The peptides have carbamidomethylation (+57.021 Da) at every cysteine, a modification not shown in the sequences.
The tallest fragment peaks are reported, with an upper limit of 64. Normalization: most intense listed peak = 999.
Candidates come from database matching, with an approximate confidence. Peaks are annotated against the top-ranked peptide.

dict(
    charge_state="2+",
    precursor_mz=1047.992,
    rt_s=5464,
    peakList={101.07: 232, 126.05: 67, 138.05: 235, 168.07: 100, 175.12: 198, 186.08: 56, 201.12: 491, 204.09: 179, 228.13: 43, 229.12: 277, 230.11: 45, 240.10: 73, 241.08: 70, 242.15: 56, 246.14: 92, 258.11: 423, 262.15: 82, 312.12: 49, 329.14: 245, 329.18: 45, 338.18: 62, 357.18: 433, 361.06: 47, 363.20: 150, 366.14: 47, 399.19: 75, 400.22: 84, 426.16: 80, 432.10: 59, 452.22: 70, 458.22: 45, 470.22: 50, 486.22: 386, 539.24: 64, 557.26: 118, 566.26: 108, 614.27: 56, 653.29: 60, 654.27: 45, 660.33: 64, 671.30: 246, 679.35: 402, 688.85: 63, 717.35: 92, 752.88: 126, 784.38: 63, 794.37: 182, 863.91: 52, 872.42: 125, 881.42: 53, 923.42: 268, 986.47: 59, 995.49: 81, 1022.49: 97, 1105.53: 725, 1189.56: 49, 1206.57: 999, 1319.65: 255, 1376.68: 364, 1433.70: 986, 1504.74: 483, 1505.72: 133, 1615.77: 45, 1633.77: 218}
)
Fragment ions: nothing assigned
First choice: no peptide assigned
Observed mass: 2093.969 Da

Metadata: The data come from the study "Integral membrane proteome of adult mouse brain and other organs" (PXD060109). The sample under study is from Mus musculus. Recorded for this sample: genotype: wild type; material: kidney; extract: integral membrane fraction (carbonate-extracted); time: adult. The digestion used trypsin.